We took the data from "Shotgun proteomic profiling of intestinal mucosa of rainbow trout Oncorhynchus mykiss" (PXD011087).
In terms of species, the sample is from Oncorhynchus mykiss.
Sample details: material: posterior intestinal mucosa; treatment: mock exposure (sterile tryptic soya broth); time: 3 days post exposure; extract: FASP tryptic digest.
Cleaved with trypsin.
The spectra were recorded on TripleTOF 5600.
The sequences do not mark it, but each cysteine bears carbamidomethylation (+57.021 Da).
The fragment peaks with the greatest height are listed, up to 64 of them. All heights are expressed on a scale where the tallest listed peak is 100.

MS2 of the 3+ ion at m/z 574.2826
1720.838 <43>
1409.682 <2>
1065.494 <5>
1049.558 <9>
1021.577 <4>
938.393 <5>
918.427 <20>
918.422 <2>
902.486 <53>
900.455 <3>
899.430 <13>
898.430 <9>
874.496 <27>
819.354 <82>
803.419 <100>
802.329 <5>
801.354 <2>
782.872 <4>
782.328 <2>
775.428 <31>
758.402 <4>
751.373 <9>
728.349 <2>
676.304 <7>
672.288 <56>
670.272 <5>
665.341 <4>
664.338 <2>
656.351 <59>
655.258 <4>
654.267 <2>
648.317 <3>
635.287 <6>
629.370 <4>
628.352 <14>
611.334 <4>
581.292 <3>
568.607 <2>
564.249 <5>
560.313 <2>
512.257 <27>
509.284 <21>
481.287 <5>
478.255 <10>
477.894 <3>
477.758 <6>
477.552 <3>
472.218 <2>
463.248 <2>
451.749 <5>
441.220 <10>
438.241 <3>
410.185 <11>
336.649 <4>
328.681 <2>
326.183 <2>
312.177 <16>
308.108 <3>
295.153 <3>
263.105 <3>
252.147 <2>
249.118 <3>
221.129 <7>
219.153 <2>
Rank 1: RPPSAFFVFCAEHR
Confidence in the match: 99%
Other contenders: none close
Mass error: -2.6 ppm
Explained intensity: 81%
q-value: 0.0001
Labelled peaks: {"y2": 312.177, "y3": 441.220, "y4": 512.257, "y5": 672.288, "y5++": 336.649, "y6": 819.354, "y6++": 410.185, "y7": 918.427, "y8": 1065.494, "y13++": 782.872, "b4": 438.241, "b5": 509.284, "b6": 656.351, "b6++": 328.681, "b7": 803.419, "b8": 902.486, "b8++": 451.749, "b9": 1049.558, "b12": 1409.682, "y2-NH3": 295.153, "y5-NH3": 655.258, "y6-H2O": 801.354, "y6-NH3": 802.329, "a5": 481.287, "a6": 628.352, "a7": 775.428, "a8": 874.496, "precursor-NH3+++": 568.607, "precursor": 1720.838, "int(FC)": 308.108}